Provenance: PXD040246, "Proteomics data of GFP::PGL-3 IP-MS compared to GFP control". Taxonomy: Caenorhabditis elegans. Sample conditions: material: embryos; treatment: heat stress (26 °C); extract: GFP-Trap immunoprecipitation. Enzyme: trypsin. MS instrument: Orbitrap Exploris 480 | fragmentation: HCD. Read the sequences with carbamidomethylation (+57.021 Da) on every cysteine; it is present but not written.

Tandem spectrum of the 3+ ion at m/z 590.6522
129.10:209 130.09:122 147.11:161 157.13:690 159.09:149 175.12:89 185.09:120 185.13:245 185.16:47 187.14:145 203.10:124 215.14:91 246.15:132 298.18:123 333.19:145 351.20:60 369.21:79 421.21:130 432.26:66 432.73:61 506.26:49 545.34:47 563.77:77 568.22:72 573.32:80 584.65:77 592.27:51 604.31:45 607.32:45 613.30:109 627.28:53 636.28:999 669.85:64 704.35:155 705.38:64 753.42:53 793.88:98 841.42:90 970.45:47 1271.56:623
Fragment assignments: [(147.11, "y1 +K"), (333.19, "y2 +W"), (432.26, "y3 +V"), (545.34, "y4 +I"), (573.32, "y9^2"), (753.42, "b6"), (506.26, "b8^2 +EE"), (563.77, "b9^2 +D"), (613.30, "b10^2 +V"), (669.85, "b11^2 +I"), (129.10, "y1-18"), (130.09, "y1-17"), (607.32, "b5-18"), (432.73, "b7-18^2"), (604.31, "b10-18^2"), (215.14, "a2"), (584.65, "p-18^3"), (159.09, "imm. W")]
Leading candidate: EIRPEKEEDVIVWK - 99%
Molecular formula: C80H128N20O25
Precursor error: -0.7 ppm
Cleavages seen: 8 of 13
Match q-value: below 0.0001
Protein: Cysteine and histidine-rich domain-containing protein 1 (chp-1, G5EEI8)
Taxon: Caenorhabditis elegans
Residues the ladder does not order: E1-E5